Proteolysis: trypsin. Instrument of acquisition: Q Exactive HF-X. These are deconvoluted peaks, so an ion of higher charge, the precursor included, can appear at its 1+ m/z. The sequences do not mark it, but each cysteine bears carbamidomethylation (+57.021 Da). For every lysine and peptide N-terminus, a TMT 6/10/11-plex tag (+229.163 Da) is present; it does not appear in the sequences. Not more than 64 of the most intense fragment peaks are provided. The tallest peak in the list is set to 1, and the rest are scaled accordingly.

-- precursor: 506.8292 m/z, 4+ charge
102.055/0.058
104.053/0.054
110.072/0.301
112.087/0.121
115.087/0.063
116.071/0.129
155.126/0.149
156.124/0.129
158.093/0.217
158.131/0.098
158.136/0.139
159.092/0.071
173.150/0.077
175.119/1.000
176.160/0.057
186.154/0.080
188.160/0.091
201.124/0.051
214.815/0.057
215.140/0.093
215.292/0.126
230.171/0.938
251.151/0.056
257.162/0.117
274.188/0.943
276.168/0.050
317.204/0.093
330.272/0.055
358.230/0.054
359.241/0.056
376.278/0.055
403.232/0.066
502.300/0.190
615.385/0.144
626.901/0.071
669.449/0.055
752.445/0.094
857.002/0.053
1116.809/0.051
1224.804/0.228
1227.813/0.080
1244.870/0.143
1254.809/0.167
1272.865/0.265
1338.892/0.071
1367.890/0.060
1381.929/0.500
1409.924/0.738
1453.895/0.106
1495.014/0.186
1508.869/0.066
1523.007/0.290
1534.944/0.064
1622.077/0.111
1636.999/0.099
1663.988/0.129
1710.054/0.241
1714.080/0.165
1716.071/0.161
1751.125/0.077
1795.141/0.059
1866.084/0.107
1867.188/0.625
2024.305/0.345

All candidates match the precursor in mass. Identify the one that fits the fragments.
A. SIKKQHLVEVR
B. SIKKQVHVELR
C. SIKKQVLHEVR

Chosen: A (SIKKQHLVEVR).

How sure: 99%
Peak assignments: y1 = 175.119; y2 = 274.188; y3 = 403.232; y4 = 502.300; y5 = 615.385; y6 = 752.445; b1 = 317.204; b5 = 1272.865; b6 = 1409.924; b7 = 1523.007; b8 = 1622.077; b9 = 1751.125; y1-NH3 = 158.093; y2-NH3 = 257.162; a5 = 1244.870; a6 = 1381.929; a7 = 1495.014; p = 2024.305; internal-HL = 251.151; imm. E = 102.055; imm. H = 110.072; imm. R-NH3 = 112.087; tag ion = 230.171